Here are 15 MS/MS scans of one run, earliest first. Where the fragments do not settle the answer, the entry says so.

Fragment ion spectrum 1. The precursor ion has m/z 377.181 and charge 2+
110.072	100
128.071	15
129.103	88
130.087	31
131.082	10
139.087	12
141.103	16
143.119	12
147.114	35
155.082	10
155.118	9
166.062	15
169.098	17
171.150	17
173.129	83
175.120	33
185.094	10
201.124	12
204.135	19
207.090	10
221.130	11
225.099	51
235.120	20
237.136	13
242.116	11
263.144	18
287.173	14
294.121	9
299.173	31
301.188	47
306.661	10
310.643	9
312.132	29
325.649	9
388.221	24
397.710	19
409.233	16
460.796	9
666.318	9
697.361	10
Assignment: SPASVDR with a sodium ion in place of a proton (+21.982 Da); the site is not settled (40%); or other (60%)
Peaks accounted for: {"175.12": "y1", "185.09": "b2", "294.12": "y2-H2O", "312.13": "y2", "666.32": "y6"}

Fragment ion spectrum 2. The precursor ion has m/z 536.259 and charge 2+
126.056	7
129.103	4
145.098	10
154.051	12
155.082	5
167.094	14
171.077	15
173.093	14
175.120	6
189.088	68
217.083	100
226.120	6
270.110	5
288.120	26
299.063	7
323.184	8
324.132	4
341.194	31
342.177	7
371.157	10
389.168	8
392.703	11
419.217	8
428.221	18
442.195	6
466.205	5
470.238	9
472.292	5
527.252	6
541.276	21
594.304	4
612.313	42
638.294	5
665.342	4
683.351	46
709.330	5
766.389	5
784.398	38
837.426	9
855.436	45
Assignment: SEATAAAEH(cam)K (75%); or other (25%)
Peaks accounted for: {"129.10": "y1-H2O", "145.10": "int. AT-CO", "155.08": "int. AT-H2O", "173.09": "int. AT", "189.09": "a2", "217.08": "b2", "270.11": "b3-H2O", "288.12": "b3", "323.18": "y2-H2O", "324.13": "int. EH(cam)", "341.19": "y2", "342.18": "y6^2", "371.16": "b4-H2O", "389.17": "b4", "392.70": "y7^2", "419.22": "y8-H2O^2", "428.22": "y8^2", "442.20": "b5-H2O", "466.21": "int. AAEH(cam)", "470.24": "y3", "527.25": "precursor-H2O^2", "541.28": "y4", "594.30": "y5-H2O", "612.31": "y5", "665.34": "y6-H2O", "683.35": "y6", "766.39": "y7-H2O", "784.40": "y7", "837.43": "y8-H2O", "855.44": "y8"}

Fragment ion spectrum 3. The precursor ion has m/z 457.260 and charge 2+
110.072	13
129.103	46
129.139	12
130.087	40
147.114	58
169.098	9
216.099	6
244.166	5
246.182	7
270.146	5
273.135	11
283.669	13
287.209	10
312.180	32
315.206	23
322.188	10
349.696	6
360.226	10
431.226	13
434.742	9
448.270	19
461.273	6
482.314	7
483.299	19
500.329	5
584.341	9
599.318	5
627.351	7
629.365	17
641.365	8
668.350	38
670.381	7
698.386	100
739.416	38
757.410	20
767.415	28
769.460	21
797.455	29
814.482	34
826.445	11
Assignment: KSAPS(-h2o)TGGVK (80%); or KSAPST(-h2o)GGVK (5%); or other (15%)
The site of the modification is ambiguous.
Protein: Histone H3.3 (H3-3A, P84243)
Peaks accounted for (first sequence): {"129.10": "y1-H2O", "130.09": "y1-NH3", "147.11": "y1", "216.10": "int. TGG", "246.18": "y2", "270.15": "b3-NH3", "349.70": "y8^2", "360.23": "y4", "461.27": "y5", "627.35": "y7", "698.39": "y8", "739.42": "a9", "767.42": "b9"}

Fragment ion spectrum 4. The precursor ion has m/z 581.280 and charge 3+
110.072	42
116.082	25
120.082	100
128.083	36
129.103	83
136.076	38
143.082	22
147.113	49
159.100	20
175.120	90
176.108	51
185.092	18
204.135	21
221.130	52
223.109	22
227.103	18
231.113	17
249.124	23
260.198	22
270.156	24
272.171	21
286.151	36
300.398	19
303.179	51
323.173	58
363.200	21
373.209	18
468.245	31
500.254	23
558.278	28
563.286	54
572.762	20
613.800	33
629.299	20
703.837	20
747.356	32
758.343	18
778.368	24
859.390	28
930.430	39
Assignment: FTSYQK(cam)ATEEHSTR (90%)
Modified residues: carbamidomethylation on K6; Theoretical neutral mass: 1740.8067 Da; Intensity explained: 46%; Backbone bonds with an ion: 10 of 13; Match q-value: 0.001; Protein: Bcl-2-associated transcription factor 1 (BCLAF1, Q9NYF8)
Peaks accounted for: {"110.07": "imm(H)", "120.08": "imm(F)", "136.08": "imm(Y)", "175.12": "y1", "221.13": "a2", "231.11": "b2-H2O", "249.12": "b2", "363.20": "y3", "500.25": "y4", "558.28": "y9^2", "613.80": "y10-NH3^2", "629.30": "y5", "703.84": "y11^2", "747.36": "y12^2", "758.34": "y6", "859.39": "y7", "930.43": "y8"}

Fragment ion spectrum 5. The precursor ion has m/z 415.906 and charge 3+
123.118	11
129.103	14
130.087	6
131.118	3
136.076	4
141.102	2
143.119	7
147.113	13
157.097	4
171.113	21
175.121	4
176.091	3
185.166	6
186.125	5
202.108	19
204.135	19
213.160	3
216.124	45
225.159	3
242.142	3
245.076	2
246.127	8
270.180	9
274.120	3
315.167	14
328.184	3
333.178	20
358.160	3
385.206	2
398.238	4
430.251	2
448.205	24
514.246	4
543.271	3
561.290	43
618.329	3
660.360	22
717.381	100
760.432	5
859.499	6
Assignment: IC(cam)IVTK(cam)EGIR (30%); or IC(cam)IVTKE(cam)GIR (5%); or other (65%)
The site of the modification is ambiguous.
Peaks accounted for (first sequence): {"175.12": "y1", "246.13": "a2", "274.12": "b2", "430.25": "y7^2", "760.43": "y6", "859.50": "y7"}

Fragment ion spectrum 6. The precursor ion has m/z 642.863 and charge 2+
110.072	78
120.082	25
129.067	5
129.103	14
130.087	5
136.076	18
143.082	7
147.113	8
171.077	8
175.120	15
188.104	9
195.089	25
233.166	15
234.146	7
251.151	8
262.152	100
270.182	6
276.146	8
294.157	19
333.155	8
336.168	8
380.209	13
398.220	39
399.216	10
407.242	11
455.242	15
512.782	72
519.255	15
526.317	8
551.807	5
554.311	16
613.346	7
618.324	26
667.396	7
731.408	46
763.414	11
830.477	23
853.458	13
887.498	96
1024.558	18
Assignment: unknown

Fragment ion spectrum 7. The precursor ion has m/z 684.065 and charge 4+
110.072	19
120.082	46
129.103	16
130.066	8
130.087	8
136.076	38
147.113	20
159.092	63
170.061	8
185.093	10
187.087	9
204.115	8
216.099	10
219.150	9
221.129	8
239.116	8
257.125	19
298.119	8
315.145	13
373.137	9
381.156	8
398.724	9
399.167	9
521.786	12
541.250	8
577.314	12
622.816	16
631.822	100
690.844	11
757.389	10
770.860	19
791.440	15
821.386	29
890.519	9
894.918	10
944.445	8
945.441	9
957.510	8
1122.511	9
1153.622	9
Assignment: ETWQQGNTFTC(cam)SVLHEGLHNHHT (90%)
Modified residues: carbamidomethylation on C11; Theoretical neutral mass: 2732.2150 Da; Intensity explained: 39%; Backbone bonds with an ion: 8 of 22; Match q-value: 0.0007
Peaks accounted for: {"110.07": "imm(H)", "120.08": "imm(F)", "159.09": "imm(W)", "239.12": "y2-H2O", "257.13": "y2", "399.17": "b3-H2O", "541.25": "y9^2", "690.84": "y12^2", "770.86": "y13^2", "821.39": "y14^2", "894.92": "y15^2", "944.45": "y8", "945.44": "y16^2"}

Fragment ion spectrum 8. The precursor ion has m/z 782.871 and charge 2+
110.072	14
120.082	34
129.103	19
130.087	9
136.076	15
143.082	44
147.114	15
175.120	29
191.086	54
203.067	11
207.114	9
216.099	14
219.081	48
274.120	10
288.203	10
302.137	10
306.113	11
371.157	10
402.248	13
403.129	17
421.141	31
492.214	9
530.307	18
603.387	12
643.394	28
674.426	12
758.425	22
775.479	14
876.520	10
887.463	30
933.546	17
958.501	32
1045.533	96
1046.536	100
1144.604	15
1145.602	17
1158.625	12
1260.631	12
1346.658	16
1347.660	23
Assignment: none found

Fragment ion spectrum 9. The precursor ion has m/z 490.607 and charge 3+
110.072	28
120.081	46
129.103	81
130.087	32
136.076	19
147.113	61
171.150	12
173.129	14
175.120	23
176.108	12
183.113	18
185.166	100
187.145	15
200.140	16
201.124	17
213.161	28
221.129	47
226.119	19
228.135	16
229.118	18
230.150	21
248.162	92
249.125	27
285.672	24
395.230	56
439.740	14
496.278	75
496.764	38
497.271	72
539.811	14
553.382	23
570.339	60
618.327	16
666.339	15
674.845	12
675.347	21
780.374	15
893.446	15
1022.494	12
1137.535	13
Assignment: VVQ(deam)GSLDSLPQAVR (20%); or VVQGSLDSLPQAVR selected as M+1 (5%); or other (75%)
A deamidated peptide is hard to tell from a heavier isotope of the unmodified one.
Peaks accounted for (first sequence): {"171.15": "a2", "175.12": "y1", "285.67": "y5^2", "570.34": "y5"}

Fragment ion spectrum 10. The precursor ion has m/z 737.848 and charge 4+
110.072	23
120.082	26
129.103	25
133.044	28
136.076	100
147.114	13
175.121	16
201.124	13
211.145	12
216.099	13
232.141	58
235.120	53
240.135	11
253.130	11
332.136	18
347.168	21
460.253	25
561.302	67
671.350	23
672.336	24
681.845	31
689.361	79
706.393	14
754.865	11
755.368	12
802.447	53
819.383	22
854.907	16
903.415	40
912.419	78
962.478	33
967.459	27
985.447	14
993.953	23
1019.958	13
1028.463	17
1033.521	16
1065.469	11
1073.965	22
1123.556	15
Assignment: no peptide assigned

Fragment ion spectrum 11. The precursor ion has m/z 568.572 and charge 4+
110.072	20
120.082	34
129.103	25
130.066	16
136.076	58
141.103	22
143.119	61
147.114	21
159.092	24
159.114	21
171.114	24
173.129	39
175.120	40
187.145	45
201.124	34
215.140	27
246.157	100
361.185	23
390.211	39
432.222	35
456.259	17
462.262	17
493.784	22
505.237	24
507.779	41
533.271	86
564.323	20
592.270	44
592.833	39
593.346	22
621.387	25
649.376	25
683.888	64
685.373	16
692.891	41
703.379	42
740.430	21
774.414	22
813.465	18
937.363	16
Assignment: KILHVDNH(cam)IGISIAGLTADAR (25%); or KILH(cam)VDNHIGISIAGLTADAR (25%); or K(cam)ILHVDNHIGISIAGLTADAR (10%); or (cam)-KILHVDNHIGISIAGLTADAR (5%); or other (35%)
The site of the modification is ambiguous.
Peaks accounted for (first sequence): {"110.07": "imm(H)", "143.12": "int. IG-CO", "171.11": "int. IG", "173.13": "int. IS-CO", "175.12": "y1", "187.15": "int. LT-CO", "201.12": "int. IS", "215.14": "int. LT", "246.16": "y2", "361.19": "y3", "432.22": "y4", "462.26": "b12^3", "507.78": "b8^2", "533.27": "y5", "564.32": "b9^2", "592.83": "b10^2", "649.38": "b11^2", "683.89": "b12-H2O^2", "692.89": "b12^2", "703.38": "y7", "740.43": "b13-H2O^2", "774.41": "y8", "813.47": "b15^2"}

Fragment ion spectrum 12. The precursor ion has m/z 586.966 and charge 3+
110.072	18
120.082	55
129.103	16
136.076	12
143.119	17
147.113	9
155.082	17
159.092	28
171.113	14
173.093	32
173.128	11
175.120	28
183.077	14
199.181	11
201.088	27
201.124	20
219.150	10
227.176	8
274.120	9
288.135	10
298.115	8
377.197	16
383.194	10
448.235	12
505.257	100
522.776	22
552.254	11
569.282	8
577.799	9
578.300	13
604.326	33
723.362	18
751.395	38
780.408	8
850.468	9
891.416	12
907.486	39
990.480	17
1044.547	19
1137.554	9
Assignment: EALSWQHGVFVGAAMR (99%)
Modified residues: none; Theoretical neutral mass: 1757.8672 Da; Intensity explained: 77%; Backbone bonds with an ion: 11 of 15; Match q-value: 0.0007; Protein: Phosphoenolpyruvate carboxykinase, cytosolic [GTP] (PCK1, P35558)
Peaks accounted for: {"110.07": "imm(H)", "120.08": "imm(F)", "159.09": "imm(W)", "173.09": "a2", "173.13": "int. LS-CO", "175.12": "y1", "183.08": "b2-H2O", "201.09": "b2", "201.12": "int. LS", "274.12": "int. SW", "377.20": "y3", "383.19": "b4-H2O", "448.24": "y4", "505.26": "y5", "522.78": "y10^2", "604.33": "y6", "723.36": "y13^2", "751.40": "y7", "850.47": "y8", "891.42": "b8-H2O", "907.49": "y9", "990.48": "b9-H2O", "1044.55": "y10", "1137.55": "b10-H2O"}

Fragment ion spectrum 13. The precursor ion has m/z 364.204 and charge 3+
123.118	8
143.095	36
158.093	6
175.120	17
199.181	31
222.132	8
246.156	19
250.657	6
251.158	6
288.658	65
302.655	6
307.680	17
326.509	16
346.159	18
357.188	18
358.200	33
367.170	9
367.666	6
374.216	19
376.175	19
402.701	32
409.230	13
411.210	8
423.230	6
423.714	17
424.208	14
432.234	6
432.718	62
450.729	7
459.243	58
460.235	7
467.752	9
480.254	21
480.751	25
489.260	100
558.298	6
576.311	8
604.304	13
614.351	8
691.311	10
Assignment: LILPELQAR + a calcium ion in place of two protons (+37.947 Da) (site open) (90%)
Protein: Stimulator of interferon genes protein (STING1, Q86WV6)
Peaks accounted for: {"158.09": "y1-NH3", "175.12": "y1", "199.18": "a2", "246.16": "y2", "326.51": "y8^3", "357.19": "y3-NH3", "358.20": "precursor-H2O^3", "367.17": "y6-H2O^2", "367.67": "y6-NH3^2", "374.22": "y3", "376.18": "y6^2", "423.71": "y7-H2O^2", "424.21": "y7-NH3^2", "432.72": "y7^2", "480.25": "y8-H2O^2", "480.75": "y8-NH3^2", "489.26": "y8^2", "576.31": "a5", "604.30": "b5"}

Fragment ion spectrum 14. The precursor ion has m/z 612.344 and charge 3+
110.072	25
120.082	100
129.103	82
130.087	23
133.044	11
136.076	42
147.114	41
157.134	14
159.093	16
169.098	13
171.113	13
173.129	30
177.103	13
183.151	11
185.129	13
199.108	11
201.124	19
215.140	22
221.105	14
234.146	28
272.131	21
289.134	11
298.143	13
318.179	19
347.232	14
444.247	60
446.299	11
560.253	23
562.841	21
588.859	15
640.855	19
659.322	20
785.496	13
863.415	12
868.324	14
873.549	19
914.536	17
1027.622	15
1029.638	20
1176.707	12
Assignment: C(cam)KDGVVFGVEK(cam)LVLSK (60%); or C(cam)KDGVVFGVE(cam)KLVLSK (10%); or other (30%)
The site of the modification is ambiguous.
Peaks accounted for (first sequence): {"120.08": "imm(F)", "129.10": "y1-H2O", "130.09": "y1-NH3", "133.04": "a1", "147.11": "y1", "173.13": "int. LS-CO", "201.12": "int. LS", "215.14": "y4-NH3^2", "234.15": "y2", "289.13": "b2", "347.23": "y3", "446.30": "y4", "560.25": "b5", "588.86": "y10^2", "659.32": "b6", "863.42": "b8", "873.55": "y7", "1029.64": "y9", "1176.71": "y10"}

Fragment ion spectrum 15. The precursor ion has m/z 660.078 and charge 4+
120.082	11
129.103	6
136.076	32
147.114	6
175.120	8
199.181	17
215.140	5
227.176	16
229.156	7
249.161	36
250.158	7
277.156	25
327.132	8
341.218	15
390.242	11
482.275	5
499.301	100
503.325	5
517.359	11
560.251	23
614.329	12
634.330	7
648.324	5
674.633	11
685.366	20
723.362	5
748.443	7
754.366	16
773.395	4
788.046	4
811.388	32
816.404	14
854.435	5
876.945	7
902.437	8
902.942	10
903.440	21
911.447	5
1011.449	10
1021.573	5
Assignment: LYILLPLDC(cam)GVPDNLSMADPNIR with a calcium ion in place of two protons (+37.947 Da); the site is not settled (40%); or other (60%)
Peaks accounted for: {"136.08": "imm(Y)", "175.12": "y1", "199.18": "int. IL-CO", "227.18": "int. IL", "249.16": "a2", "250.16": "y4^2", "277.16": "b2", "327.13": "int. PDN", "390.24": "b3", "482.28": "y4-NH3", "499.30": "y4", "503.33": "b4", "614.33": "y5", "685.37": "y6", "816.40": "y7", "903.44": "y8", "1011.45": "y18^2"}

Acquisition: The biological source of the sample is Homo sapiens. Protease: trypsin. Run on Q Exactive, fragmented with HCD.